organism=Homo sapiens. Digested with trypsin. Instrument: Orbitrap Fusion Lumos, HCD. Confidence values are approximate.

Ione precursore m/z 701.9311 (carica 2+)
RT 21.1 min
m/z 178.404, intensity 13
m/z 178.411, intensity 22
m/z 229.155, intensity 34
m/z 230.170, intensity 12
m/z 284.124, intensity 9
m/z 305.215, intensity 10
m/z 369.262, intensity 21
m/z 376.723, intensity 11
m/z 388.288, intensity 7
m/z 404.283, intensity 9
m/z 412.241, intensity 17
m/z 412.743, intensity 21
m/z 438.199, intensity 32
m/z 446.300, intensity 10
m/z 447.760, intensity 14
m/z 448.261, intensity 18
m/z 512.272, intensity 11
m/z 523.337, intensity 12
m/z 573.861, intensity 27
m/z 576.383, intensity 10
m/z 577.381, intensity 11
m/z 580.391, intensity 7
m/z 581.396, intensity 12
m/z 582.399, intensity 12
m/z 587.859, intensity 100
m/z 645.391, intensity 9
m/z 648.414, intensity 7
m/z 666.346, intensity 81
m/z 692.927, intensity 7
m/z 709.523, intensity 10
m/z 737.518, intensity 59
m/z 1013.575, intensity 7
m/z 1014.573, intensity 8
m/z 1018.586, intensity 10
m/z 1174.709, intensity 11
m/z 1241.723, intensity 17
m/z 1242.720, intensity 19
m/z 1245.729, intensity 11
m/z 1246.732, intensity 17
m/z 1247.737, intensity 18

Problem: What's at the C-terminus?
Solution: Leucine or isoleucine, symbol L/I.

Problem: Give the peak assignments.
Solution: {"y2": 229.155, "y5": 512.272, "y7": 666.346, "b1": 737.518, "b5(2+)": 523.337, "b6": 1174.709, "b6(2+)": 587.859, "a1": 709.523, "p-H2O(2+)": 692.927, "internal PGE": 284.124, "internal PGPGE": 438.199, "intact tag": 305.215}

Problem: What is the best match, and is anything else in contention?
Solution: [+304.2071]-K[+304.2071]PGPGEPL, very likely

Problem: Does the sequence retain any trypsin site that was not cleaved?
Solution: None were missed.

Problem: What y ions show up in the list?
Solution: y2, y5 and y7.

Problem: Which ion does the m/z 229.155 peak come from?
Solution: The ion y2 gives the peak at m/z 229.155; it corresponds to the last 2 residues (PL), charge 1+.